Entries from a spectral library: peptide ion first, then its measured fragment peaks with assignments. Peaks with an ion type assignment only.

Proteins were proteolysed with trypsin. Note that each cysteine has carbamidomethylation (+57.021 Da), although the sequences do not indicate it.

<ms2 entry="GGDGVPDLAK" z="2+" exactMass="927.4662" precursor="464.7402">
<mass_to_charge>86.097 543.315 129.103 72.082 84.081 201.124 87.056 115.051 326.172 147.113 70.066 213.088 230.078 331.234 130.086 287.098 397.209 218.150 173.056</mass_to_charge>
<RelativeIntensity>999 190 140 122 86 74 63 55 55 53 51 47 40 40 35 34 33 12 11</RelativeIntensity>
<assignment>"immonium L/I" "y5" "y1-H2O" "immonium V" "immonium K-NH3" "y2-NH3" "a2" "b2" "internal PDL" "y1" "immonium P" "internal PD" "b3" "y3" "y1-NH3" "b4" "internal PDLA" "y2" "internal GD"</assignment>
</ms2>
Match confidence: 0.99

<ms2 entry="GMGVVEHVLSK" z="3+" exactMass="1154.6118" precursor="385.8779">
<mass_to_charge>129.103 86.097 161.074 84.082 712.397 366.178 147.113 811.466 406.237 484.283 583.359 130.086 234.145 465.247 110.072 84.045 347.229 446.299 292.182 189.070 256.166 104.053 246.091</mass_to_charge>
<RelativeIntensity>999 479 361 267 212 203 200 180 177 175 174 155 129 109 102 101 91 89 80 71 62 32 32</RelativeIntensity>
<assignment>"y1-H2O" "immonium L/I" "a2" "immonium K-NH3" "y6" "internal VEH" "y1" "y7" "y7++" "y9++" "y5" "y1-NH3" "y2" "internal VVEH" "immonium H" "immonium E-H2O" "y3" "y4" "y5++" "b2" "internal GVV" "immonium M" "b3"</assignment>
</ms2>
Match confidence: 0.99

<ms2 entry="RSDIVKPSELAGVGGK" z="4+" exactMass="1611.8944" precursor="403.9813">
<mass_to_charge>417.246 261.156 571.321 488.283 129.103 699.416 359.168 472.252 506.775 360.225 314.135 204.135 442.227 147.113 563.318 185.093 296.125 543.325 130.087 157.098 497.768 427.219 186.124 167.082 554.312 433.252 601.369 243.146</mass_to_charge>
<RelativeIntensity>999 879 762 511 417 319 310 292 235 196 195 188 177 160 146 125 118 117 108 107 96 82 71 56 52 43 42 22</RelativeIntensity>
<assignment>"y5" "y3" "b5" "y6" "y1-H2O" "b6" "b3" "b4" "b9++" "y4" "internal PSE" "y2" "internal KPSE" "y1" "b10++" "internal PS" "internal PSE-H2O" "a5" "y1-NH3" "internal GV" "b9-H2O++" "internal PSEL" "y2-H2O" "internal PS-H2O" "b10-H2O++" "b8-H2O++" "y7" "y3-H2O"</assignment>
</ms2>
Match confidence: 0.99

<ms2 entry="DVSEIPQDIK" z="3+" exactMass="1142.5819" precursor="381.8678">
<mass_to_charge>86.097 187.108 147.113 129.102 84.081 341.146 600.337 130.086 260.197 215.103 217.081 284.124 454.231 413.169 503.281 189.087 88.040 226.119 302.135 84.045 486.255 102.055 375.221 357.213 199.071 300.673 244.093 242.187</mass_to_charge>
<RelativeIntensity>999 794 458 369 345 337 321 304 262 217 217 137 126 115 88 86 81 80 79 71 45 38 34 33 31 31 31 28</RelativeIntensity>
<assignment>"immonium L/I" "a2" "y1" "y1-H2O" "immonium K-NH3" "internal PQD" "y5" "y1-NH3" "y2" "b2" "internal SE" "b3-H2O" "internal IPQD" "b4-H2O" "y4" "internal SE-CO" "a1" "internal PQ" "b3" "immonium E-H2O" "y4-NH3" "immonium E" "y3" "y6++" "internal SE-H2O" "y5++" "internal QD" "y2-H2O"</assignment>
</ms2>
Match confidence: 0.99

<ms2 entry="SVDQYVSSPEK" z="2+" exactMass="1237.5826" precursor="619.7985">
<mass_to_charge>159.113 809.404 187.108 373.208 147.113 646.339 129.103 244.094 547.272 130.087</mass_to_charge>
<RelativeIntensity>999 407 385 359 335 284 173 148 111 85</RelativeIntensity>
<assignment>"a2" "y7" "b2" "y3" "y1" "y6" "y1-H2O" "internal DQ" "y5" "y1-NH3"</assignment>
</ms2>
Match confidence: 0.99